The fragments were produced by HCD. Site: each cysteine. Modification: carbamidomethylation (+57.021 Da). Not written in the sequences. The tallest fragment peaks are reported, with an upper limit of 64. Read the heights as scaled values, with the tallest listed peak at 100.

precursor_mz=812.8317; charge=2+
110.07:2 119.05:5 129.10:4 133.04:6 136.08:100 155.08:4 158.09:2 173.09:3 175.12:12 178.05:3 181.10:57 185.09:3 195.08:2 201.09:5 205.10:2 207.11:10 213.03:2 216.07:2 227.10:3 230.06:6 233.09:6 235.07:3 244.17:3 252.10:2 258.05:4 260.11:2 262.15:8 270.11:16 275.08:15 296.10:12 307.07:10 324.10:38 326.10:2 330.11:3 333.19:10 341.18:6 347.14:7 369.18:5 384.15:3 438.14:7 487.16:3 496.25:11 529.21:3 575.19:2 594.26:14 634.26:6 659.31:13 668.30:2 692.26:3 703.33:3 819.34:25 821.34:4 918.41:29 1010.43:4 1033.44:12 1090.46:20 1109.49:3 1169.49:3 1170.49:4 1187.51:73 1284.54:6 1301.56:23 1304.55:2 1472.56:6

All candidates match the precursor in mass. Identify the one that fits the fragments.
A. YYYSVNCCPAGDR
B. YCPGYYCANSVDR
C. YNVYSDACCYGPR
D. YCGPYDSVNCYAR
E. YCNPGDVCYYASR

E (YCNPGDVCYYASR). Totals of matched b and y ions: 1 for A, 3 for B, 1 for C, 3 for D and 14 for E.

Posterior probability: 99%
Explained peaks: y1 175.12, y2 262.15, y3 333.19, y4 496.25, y5 659.31, y6 819.34, y7 918.41, y8 1033.44, y9 1090.46, y10 1187.51, y10 2+ 594.26, y11 1301.56, b2 324.10, b3 438.14, y1-NH3 158.09, y10-NH3 1170.49, y11-NH3 1284.54, b5-NH3 575.19, a2 296.10, internal PG 155.08, internal VC 260.11, internal PGD 270.11, internal CN 275.08, internal PGDV 369.18, internal NPGD 384.15, internal CYY 487.16, internal PGDVC 529.21, immonium C(cam) 133.04, immonium Y 136.08